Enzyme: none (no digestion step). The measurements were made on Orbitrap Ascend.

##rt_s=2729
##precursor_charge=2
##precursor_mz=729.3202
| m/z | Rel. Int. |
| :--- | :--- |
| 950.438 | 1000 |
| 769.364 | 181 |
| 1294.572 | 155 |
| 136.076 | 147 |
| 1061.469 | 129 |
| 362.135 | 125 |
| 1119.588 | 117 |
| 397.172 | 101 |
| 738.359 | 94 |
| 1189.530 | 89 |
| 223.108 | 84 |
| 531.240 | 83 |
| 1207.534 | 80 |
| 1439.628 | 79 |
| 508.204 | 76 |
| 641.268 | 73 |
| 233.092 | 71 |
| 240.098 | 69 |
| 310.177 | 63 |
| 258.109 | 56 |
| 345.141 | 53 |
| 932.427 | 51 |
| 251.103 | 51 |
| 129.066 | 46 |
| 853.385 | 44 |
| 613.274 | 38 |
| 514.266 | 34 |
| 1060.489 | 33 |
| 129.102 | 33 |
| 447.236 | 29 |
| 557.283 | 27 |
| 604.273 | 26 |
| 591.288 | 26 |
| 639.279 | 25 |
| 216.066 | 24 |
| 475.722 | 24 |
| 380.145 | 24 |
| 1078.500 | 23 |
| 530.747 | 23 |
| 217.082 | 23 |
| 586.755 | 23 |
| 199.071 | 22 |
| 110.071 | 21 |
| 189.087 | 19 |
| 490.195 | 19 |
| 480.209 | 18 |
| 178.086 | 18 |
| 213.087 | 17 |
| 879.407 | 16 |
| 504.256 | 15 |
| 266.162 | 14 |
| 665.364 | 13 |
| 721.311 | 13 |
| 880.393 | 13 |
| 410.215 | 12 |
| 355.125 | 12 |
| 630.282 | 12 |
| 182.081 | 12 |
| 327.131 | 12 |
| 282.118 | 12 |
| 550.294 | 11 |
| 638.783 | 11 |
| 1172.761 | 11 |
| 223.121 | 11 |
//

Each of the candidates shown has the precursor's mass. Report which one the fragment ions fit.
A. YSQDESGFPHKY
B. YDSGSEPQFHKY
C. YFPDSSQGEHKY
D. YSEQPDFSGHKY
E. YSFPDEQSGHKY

The answer is YSEQPDFSGHKY, option D.

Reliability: confident, 99%
Marked peaks:
182.08,y1 +Y
310.18,y2 +K
447.24,y3 +H
504.26,y4 +G
591.29,y5 +S
738.36,y6 +F
853.39,y7 +D
950.44,y8 +P
475.72,y8 2+
1078.50,y9 +Q
1207.53,y10 +E
604.27,y10 2+
1294.57,y11 +S
251.10,b2 +YS
380.15,b3 +E
508.20,b4 +Q
638.78,b11 2+
932.43,y8-H2O
1060.49,y9-H2O
1061.47,y9-NH3
530.75,y9-H2O 2+
531.24,y9-NH3 2+
1189.53,y10-H2O
639.28,y11-NH3 2+
233.09,b2-H2O
362.14,b3-H2O
490.20,b4-H2O
223.11,a2
480.21,a4
189.09,internal-SE-CO
199.07,internal-SE-H2O
213.09,internal-PD
217.08,internal-SE
240.10,internal-EQ-H2O
258.11,internal-EQ
266.16,internal-HK
282.12,internal-SGH
327.13,internal-SEQ-H2O
345.14,internal-SEQ
410.22,internal-SGHK
641.27,internal-PDFSGH
110.07,imm. H
136.08,imm. Y